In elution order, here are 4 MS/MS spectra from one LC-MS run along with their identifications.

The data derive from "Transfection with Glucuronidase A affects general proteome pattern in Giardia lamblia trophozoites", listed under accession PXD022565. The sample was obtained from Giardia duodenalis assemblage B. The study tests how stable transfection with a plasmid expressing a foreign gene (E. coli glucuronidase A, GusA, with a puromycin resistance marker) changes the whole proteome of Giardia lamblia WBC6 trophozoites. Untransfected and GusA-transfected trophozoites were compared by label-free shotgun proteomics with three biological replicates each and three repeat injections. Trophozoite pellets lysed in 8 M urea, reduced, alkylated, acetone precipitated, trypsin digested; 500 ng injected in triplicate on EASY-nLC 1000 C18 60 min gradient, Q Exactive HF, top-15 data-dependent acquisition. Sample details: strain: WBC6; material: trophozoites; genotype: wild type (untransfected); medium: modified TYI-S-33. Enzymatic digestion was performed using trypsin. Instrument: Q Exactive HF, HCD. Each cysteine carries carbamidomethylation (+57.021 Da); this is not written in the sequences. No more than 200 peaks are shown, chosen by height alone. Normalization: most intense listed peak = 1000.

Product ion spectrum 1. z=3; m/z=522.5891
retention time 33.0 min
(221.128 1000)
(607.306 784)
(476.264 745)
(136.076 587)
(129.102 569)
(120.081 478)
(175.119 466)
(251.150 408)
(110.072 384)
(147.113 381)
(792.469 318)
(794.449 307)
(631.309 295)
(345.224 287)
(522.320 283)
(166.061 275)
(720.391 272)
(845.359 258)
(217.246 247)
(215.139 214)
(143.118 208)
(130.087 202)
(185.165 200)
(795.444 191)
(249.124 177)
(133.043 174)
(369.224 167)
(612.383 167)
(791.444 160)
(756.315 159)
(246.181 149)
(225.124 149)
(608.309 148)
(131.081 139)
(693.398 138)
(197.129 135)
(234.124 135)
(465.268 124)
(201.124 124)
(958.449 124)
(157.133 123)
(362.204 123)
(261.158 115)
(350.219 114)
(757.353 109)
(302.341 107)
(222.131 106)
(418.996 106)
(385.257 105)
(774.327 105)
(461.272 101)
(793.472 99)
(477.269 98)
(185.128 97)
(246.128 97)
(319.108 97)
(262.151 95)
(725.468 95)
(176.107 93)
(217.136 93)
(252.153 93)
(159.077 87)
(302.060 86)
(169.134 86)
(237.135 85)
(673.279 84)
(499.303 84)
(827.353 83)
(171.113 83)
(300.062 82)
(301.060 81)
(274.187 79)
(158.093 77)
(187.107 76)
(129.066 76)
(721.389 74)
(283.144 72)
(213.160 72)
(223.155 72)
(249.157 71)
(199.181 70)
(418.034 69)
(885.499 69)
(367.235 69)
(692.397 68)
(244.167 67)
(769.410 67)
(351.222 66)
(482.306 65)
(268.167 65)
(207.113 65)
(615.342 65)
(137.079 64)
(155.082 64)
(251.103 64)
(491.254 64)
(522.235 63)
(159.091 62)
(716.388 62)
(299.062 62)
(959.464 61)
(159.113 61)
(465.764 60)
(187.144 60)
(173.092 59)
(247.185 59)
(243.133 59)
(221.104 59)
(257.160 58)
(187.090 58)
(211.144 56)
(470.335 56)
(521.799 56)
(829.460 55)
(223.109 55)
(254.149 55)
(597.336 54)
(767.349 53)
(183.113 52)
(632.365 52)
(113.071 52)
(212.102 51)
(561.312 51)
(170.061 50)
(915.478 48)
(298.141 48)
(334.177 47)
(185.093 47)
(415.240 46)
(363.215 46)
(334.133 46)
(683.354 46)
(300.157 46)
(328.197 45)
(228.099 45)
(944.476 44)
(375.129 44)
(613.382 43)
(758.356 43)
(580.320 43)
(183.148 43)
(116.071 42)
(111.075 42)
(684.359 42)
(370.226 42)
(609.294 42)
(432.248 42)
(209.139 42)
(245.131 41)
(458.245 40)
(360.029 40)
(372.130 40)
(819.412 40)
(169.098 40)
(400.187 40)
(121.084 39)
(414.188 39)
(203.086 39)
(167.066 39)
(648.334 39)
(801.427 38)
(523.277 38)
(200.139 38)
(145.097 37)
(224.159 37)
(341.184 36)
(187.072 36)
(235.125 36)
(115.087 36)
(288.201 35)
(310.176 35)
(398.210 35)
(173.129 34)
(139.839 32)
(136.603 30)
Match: KDENGETALMMAVR via the M+1 peak (near certain)
Cleavages seen: 9 of 13 | Order taken from the database: K1-E3, N4-E6
Assignments: 158.093 = y1-NH3; 175.119 = y1; 187.090 = b3(2+); 257.160 = y2-NH3; 274.187 = y2; 328.197 = y3-NH3; 345.224 = y3; 476.264 = y4; 477.269 = y4+i; 607.306 = y5; 608.309 = y5+i; 673.279 = b6; 720.391 = y6; 721.389 = y6+i; 756.315 = b7-H2O; 774.327 = b7; 827.353 = b8-H2O; 845.359 = b8; 958.449 = b9

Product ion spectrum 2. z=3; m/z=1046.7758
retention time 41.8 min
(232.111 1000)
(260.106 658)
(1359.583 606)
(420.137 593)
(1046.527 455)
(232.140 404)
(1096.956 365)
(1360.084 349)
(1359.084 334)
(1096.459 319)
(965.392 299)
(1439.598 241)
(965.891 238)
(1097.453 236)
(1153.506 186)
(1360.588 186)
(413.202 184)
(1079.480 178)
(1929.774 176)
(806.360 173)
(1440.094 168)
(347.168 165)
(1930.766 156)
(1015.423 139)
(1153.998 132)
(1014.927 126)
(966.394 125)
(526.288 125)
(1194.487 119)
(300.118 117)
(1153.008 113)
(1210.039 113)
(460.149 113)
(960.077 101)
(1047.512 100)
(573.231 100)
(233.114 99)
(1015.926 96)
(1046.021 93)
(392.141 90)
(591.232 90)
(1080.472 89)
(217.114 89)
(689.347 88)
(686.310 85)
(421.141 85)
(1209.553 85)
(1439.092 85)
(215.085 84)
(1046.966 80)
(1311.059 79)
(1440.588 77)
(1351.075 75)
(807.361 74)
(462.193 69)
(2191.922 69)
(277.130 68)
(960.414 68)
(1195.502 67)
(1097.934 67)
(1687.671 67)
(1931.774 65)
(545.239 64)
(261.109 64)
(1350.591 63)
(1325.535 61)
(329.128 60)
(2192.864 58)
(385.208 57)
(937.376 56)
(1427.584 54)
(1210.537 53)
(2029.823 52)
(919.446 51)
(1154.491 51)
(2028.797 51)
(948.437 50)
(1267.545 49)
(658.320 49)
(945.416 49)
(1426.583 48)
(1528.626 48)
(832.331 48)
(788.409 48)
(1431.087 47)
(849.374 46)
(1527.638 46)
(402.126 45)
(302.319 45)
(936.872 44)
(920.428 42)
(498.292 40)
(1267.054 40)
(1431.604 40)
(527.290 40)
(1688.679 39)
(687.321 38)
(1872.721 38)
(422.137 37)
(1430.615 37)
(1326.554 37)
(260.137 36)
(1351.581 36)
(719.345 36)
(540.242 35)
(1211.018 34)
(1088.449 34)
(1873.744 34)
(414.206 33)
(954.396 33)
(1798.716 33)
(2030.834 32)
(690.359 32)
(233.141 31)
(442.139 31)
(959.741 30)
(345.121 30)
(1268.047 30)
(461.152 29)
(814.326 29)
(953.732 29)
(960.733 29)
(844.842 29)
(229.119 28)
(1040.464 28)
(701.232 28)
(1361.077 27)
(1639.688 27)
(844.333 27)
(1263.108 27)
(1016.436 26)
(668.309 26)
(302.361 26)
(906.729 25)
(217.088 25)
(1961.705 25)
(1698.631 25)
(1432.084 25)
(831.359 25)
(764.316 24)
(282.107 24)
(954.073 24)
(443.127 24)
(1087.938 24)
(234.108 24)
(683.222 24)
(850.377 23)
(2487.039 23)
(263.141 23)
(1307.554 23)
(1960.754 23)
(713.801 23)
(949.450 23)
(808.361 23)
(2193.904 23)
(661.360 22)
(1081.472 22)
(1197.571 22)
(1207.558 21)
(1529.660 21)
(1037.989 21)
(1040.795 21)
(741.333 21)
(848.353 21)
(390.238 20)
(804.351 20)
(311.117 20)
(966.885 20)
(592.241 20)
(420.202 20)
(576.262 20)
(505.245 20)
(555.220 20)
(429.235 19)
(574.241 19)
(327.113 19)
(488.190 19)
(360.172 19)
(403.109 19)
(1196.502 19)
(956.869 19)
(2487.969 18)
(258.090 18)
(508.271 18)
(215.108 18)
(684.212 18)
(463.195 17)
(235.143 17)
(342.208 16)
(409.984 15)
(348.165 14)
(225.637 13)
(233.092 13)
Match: CVCPSDLIYVGGQCTTMDCISKEDDGR via the M+2 peak (near certain)
Cleavages seen: 22 of 26 | Order taken from the database: C1-V2, P4-S5, G12-Q13, G26-R27
Assignments: 229.119 = int. DL; 232.111 = a2; 232.140 = y2; 233.114 = a2+i; 233.141 = y2+i; 235.143 = int. YV-CO; 258.090 = int. CP; 260.106 = b2; 261.109 = b2+i; 263.141 = int. YV; 282.107 = int. PSD-H2O; 300.118 = int. PSD; 327.113 = int. CPS-H2O; 345.121 = int. CPS; 347.168 = y3; 360.172 = y6(2+); 390.238 = int. LIY; 392.141 = a3; 402.126 = b3-H2O; 413.202 = int. PSDL; 414.206 = int. PSDL+i; 420.137 = b3; 421.141 = b3+i; 429.235 = int. SDLI; 460.149 = int. CPSD; 461.152 = int. CPSD+i; 462.193 = y4; 463.195 = y4+i; 526.288 = int. PSDLI; 527.290 = int. PSDLI+i; 540.242 = y9(2+); 573.231 = y5-H2O; 591.232 = y5; 689.347 = int. PSDLIY; 701.232 = b6-H2O; 713.801 = y12(2+); 719.345 = y6; 764.316 = y13(2+); 806.360 = y7; 807.361 = y7+i; 808.361 = y7+2i; 814.326 = b7-H2O; 832.331 = b7; 844.333 = y14(2+); 844.842 = y14(2+)+i; 919.446 = y8; 936.872 = y16(2+); 937.376 = y16(2+)+i; 945.416 = b8; 956.869 = y17-NH3(2+); 959.741 = y25(3+); 960.077 = y25(3+)+i; 960.414 = y25(3+)+2i; 965.392 = y17(2+); 965.891 = y17(2+)+i; 966.394 = y17(2+)+2i; 1014.927 = y18(2+); 1015.423 = y18(2+)+i; 1015.926 = y18(2+)+2i; 1016.436 = y18(2+)+3i; 1079.480 = y9; 1087.938 = y19-NH3(2+); 1088.449 = y19-NH3(2+)+i; 1096.459 = y19(2+); 1096.956 = y19(2+)+i; 1097.453 = y19(2+)+2i; 1153.008 = y20(2+); 1153.506 = y20(2+)+i; 1153.998 = y20(2+)+2i; 1154.491 = y20(2+)+3i; 1194.487 = y10; 1207.558 = b10; 1209.553 = y21(2+); 1267.054 = y22(2+); 1267.545 = y22(2+)+i; 1268.047 = y22(2+)+2i; 1307.554 = y11-H2O; 1325.535 = y11; 1350.591 = y24-NH3(2+); 1359.084 = y24(2+); 1359.583 = y24(2+)+i; 1360.084 = y24(2+)+2i; 1360.588 = y24(2+)+3i; 1426.583 = y12; 1427.584 = y12+i; 1430.615 = y25-NH3(2+); 1439.092 = y25(2+); 1439.598 = y25(2+)+i; 1440.094 = y25(2+)+2i; 1440.588 = y25(2+)+3i; 1527.638 = y13; 1687.671 = y14; 1688.679 = y14+i; 1798.716 = y15-NH3; 1872.721 = y16; 1929.774 = y17; 1930.766 = y17+i; 1931.774 = y17+2i; 2191.922 = y19

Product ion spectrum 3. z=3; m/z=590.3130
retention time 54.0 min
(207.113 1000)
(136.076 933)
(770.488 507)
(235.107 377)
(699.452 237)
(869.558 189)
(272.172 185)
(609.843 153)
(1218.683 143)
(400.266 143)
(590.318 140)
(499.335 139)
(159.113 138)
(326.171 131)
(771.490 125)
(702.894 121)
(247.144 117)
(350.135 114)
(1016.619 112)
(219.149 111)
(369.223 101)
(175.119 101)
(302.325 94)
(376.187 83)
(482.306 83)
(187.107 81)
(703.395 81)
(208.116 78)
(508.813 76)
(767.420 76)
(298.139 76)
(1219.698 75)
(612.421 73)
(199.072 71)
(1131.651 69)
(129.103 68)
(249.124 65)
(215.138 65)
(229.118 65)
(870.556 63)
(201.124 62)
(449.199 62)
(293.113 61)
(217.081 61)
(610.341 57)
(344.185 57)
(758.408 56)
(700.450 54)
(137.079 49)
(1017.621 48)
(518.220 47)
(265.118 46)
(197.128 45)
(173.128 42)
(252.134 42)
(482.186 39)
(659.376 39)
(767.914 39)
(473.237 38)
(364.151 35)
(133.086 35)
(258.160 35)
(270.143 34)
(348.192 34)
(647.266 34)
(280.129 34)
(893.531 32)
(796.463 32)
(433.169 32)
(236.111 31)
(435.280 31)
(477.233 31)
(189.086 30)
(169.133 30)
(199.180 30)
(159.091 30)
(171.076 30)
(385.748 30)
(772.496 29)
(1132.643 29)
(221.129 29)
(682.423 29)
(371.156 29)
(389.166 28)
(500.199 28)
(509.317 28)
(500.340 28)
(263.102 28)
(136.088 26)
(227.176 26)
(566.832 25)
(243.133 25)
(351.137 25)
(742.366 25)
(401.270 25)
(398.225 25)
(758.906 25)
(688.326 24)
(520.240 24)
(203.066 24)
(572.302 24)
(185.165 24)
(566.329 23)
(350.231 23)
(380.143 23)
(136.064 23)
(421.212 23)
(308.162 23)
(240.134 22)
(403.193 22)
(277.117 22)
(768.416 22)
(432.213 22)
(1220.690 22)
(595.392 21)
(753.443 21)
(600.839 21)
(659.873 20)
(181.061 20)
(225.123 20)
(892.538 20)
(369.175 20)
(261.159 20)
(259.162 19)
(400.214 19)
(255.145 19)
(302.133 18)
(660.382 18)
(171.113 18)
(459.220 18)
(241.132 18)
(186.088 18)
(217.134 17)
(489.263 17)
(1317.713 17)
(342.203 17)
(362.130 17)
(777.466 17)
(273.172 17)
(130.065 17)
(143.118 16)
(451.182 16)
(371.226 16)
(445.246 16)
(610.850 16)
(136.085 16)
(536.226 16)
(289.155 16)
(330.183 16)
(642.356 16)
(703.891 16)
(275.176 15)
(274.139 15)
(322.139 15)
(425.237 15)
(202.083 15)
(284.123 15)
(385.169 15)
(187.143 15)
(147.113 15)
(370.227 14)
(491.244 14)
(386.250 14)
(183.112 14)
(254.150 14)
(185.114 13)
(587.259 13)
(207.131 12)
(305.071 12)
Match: AYESVSDFVASLVKPR via the M+1 peak (near certain)
Cleavages seen: 14 of 15 | Order taken from the database: A1-Y2
Assignments: 136.076 = immonium Y; 137.079 = immonium Y+i; 143.118 = int. VA-CO; 159.113 = int. SV-CO; 171.113 = int. VA; 173.128 = int. SL-CO; 175.119 = y1; 183.112 = int. SL-H2O; 187.107 = int. SV; 189.086 = int. ES-CO; 199.072 = int. ES-H2O; 201.124 = int. SL; 203.066 = int. SD; 207.113 = a2; 208.116 = a2+i; 217.081 = int. ES; 219.149 = int. FV-CO; 235.107 = b2; 236.111 = b2+i; 247.144 = int. FV; 255.145 = y2-NH3; 263.102 = int. DF; 265.118 = int. YE-CO; 272.172 = y2; 273.172 = y2+i; 274.139 = int. SVS; 284.123 = int. VSD-H2O; 293.113 = int. YE; 302.133 = int. VSD; 350.135 = int. SDF; 350.231 = y6(2+); 351.137 = int. SDF+i; 364.151 = b3; 371.226 = int. VASL; 380.143 = int. YES; 385.748 = y7(2+); 386.250 = y7(2+)+i; 389.166 = int. SVSD; 400.266 = y3; 401.270 = y3+i; 433.169 = b4-H2O; 435.280 = y8(2+); 451.182 = b4; 482.306 = y4-NH3; 499.335 = y4; 500.340 = y4+i; 508.813 = y9(2+); 509.317 = y9(2+)+i; 566.329 = y10(2+); 566.832 = y10(2+)+i; 595.392 = y5-NH3; 600.839 = y11-H2O(2+); 609.843 = y11(2+); 610.341 = y11(2+)+i; 612.421 = y5; 659.376 = y12(2+); 659.873 = y12(2+)+i; 682.423 = y6-NH3; 699.452 = y6; 700.450 = y6+i; 702.894 = y13(2+); 703.395 = y13(2+)+i; 703.891 = y13(2+)+2i; 758.408 = y14-H2O(2+); 758.906 = y14-H2O(2+)+i; 767.420 = y14(2+); 770.488 = y7; 771.490 = y7+i; 772.496 = y7+2i; 869.558 = y8; 870.556 = y8+i; 1016.619 = y9; 1017.621 = y9+i; 1131.651 = y10; 1218.683 = y11

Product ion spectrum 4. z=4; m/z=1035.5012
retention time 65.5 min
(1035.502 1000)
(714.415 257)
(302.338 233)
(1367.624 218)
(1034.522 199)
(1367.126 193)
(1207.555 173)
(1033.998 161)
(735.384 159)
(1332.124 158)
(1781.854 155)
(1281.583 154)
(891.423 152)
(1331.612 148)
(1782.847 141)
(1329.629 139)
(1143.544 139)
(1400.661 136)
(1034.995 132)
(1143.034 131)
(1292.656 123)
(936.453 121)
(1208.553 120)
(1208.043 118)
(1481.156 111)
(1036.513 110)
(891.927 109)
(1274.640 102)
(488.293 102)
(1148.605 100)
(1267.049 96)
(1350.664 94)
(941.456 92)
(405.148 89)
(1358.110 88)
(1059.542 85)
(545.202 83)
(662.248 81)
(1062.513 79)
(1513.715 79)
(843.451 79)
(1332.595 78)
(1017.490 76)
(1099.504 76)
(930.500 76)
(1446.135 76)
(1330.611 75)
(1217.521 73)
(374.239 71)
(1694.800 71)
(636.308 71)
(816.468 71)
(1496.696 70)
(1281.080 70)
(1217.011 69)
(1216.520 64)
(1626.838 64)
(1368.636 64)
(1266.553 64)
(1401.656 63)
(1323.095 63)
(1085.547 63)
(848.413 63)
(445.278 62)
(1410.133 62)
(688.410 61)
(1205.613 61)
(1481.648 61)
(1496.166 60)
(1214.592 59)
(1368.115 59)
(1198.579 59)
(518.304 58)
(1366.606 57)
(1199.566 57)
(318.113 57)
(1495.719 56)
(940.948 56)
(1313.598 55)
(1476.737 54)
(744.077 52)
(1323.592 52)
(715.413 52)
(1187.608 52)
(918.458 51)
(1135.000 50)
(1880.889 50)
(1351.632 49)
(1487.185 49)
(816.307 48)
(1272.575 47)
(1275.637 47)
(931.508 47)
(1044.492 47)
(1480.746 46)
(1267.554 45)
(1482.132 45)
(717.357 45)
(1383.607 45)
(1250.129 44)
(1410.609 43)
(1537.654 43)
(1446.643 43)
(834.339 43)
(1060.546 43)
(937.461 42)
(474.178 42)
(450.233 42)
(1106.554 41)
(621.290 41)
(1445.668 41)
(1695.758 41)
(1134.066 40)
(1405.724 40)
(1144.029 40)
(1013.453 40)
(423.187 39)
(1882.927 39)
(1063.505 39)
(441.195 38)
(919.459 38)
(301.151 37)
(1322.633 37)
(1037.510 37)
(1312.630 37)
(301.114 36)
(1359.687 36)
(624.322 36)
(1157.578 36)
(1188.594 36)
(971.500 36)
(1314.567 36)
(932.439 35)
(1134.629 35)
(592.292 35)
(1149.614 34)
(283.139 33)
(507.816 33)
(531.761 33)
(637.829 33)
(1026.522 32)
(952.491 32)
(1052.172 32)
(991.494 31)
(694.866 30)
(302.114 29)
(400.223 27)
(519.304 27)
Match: KYSAWVGGSVLGSLATFESMWVSSQEYQENGASIANRK via the M+1 peak (near certain)
Cleavages seen: 23 of 37 | Order taken from the database: K1-A4, G7-S9, V10-L11, M20-W21, S24-E26, G31-A32, S33-I34, A35-K38
Assignments: 301.114 = int. ENG; 301.151 = int. VGGS; 400.223 = y3-NH3; 450.233 = b4; 488.293 = y4; 636.308 = b5; 637.829 = b13-H2O(2+); 688.410 = y6; 694.866 = b14-NH3(2+); 717.357 = b6-H2O; 735.384 = b6; 816.468 = y8; 891.423 = y16(2+); 891.927 = y16(2+)+i; 918.458 = b9-H2O; 919.459 = b9-H2O+i; 930.500 = y9; 931.508 = y9+i; 932.439 = y17-NH3(2+); 936.453 = b9; 937.461 = b9+i; 940.948 = y17(2+); 941.456 = y17(2+)+i; 1059.542 = y10; 1060.546 = y10+i; 1099.504 = y19(2+); 1143.034 = y20(2+); 1143.544 = y20(2+)+i; 1148.605 = b11; 1149.614 = b11+i; 1187.608 = y11; 1188.594 = b12-NH3; 1205.613 = b12; 1207.555 = y21(2+); 1272.575 = y22-NH3(2+); 1274.640 = b13-H2O; 1275.637 = b13-H2O+i; 1281.080 = y22(2+); 1281.583 = y22(2+)+i; 1292.656 = b13; 1322.633 = y23-H2O(2+); 1323.095 = y23-NH3(2+); 1323.592 = y23-NH3(2+)+i; 1331.612 = y23(2+); 1332.124 = y23(2+)+i; 1350.664 = y12; 1358.110 = y24-H2O(2+); 1367.126 = y24(2+); 1367.624 = y24(2+)+i; 1368.115 = y24(2+)+2i; 1405.724 = b14; 1487.185 = y27-NH3(2+); 1495.719 = y27(2+); 1694.800 = y15; 1781.854 = y16; 1782.847 = y16+i; 1880.889 = y17